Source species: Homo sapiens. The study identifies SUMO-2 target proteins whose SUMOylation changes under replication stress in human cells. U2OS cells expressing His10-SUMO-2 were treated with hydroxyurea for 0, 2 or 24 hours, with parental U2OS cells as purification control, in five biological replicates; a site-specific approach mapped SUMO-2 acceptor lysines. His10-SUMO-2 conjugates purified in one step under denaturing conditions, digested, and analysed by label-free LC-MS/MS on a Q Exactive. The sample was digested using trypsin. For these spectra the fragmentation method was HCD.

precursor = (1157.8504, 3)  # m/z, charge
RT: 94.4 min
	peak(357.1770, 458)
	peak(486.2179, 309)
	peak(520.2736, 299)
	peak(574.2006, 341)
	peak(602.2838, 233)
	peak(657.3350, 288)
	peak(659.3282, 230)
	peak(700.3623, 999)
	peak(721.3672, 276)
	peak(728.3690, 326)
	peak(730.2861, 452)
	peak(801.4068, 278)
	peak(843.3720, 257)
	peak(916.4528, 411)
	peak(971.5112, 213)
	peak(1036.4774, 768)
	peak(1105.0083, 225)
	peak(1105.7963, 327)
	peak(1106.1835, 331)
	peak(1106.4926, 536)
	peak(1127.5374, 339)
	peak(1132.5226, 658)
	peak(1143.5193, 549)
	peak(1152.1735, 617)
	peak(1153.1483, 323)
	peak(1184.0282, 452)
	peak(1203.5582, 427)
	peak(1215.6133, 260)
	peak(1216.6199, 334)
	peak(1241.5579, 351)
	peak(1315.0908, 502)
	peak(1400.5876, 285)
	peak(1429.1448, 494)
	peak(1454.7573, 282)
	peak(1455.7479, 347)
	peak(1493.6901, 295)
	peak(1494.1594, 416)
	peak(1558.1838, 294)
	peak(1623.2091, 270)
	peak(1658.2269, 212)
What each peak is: 520.2736 -> y5 | 657.3350 -> y6 | 728.3690 -> y7 | 916.4528 -> y9 | 1132.5226 -> y11 | 1203.5582 -> y12 | 602.2838 -> y12++ | 1036.4774 -> y20++ | 1105.0083 -> y21++ | 1184.0282 -> y23++ | 1241.5579 -> y24++ | 1315.0908 -> y25++ | 1429.1448 -> y27++ | 1558.1838 -> y29++ | 1658.2269 -> y31++ | 357.1770 -> b3 | 486.2179 -> b4 | 730.2861 -> b6 | 843.3720 -> b7 | 1400.5876 -> b12 | 1152.1735 -> parent-NH3+++
Call: [+43.0058]-LAEEEDLFDSAHPEEGDLDLASESTAHAQSSK
Posterior probability: 0.99
Modified residues: carbamylation on the N-terminus | Calculated monoisotopic mass: 3470.5234 Da | Precursor error: +1.7 ppm | Order taken from the database: A2-E3, S10-A11, P13-L20, S22-E23, S24-T25, A28-K32